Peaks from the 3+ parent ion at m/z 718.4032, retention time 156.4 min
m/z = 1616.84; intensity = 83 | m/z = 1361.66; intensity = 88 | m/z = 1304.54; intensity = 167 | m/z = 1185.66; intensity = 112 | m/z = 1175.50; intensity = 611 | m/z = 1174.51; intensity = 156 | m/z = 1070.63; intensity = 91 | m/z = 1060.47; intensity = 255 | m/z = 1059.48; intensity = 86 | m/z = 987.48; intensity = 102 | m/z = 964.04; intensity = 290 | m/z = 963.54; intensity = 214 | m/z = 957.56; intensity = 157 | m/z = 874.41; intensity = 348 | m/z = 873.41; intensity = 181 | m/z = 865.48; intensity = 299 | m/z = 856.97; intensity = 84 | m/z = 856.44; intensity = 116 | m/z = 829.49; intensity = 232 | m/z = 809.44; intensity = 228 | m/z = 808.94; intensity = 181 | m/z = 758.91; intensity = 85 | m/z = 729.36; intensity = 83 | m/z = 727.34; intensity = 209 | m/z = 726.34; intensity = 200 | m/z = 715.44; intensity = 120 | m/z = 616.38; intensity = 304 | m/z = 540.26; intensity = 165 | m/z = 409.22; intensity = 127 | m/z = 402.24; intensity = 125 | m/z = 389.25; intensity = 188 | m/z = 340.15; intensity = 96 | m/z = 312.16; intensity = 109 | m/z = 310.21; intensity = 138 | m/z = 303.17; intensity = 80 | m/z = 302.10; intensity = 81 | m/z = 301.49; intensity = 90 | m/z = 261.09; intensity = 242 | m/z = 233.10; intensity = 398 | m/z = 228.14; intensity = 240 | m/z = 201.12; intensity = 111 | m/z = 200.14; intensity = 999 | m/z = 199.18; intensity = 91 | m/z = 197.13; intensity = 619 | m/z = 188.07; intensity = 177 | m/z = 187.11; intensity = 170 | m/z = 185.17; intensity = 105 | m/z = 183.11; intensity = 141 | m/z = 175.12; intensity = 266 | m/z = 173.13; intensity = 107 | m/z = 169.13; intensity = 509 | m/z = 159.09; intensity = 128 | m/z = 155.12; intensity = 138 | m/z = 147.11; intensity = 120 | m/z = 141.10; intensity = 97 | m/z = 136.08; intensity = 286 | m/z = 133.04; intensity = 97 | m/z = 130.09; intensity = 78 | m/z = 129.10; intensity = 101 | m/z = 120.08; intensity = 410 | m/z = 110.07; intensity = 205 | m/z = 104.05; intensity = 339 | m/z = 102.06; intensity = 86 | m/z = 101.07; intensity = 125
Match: NIPVITGSK(cm)DLQNVNITLR - 0.70
Peak annotations: 101.07 is immonium Q, 175.12 is y1, 200.14 is a2, 228.14 is b2, 310.21 is int. IPV, 389.25 is y3, 616.38 is y5, 715.44 is y6, 808.94 is y14^2+, 809.44 is y14^2+ 13C, 829.49 is y7, 856.97 is y15-NH3^2+, 865.48 is y15^2+, 957.56 is y8, 963.54 is y17^2+, 964.04 is y17^2+ 13C, 1070.63 is y9, 1185.66 is y10, 1616.84 is y14

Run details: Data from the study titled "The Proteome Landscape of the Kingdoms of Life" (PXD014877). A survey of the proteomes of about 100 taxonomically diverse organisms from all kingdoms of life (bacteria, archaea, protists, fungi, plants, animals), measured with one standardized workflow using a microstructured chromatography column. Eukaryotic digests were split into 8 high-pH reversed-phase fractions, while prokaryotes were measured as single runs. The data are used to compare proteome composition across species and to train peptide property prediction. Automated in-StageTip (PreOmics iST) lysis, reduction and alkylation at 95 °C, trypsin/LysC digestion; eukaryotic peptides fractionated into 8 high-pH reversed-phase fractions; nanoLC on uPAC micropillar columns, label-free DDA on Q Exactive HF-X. Experimental condition: organism: Gallus gallus; fraction: high-pH fraction 7. Proteins were digested with trypsin. Fragmentation used: HCD.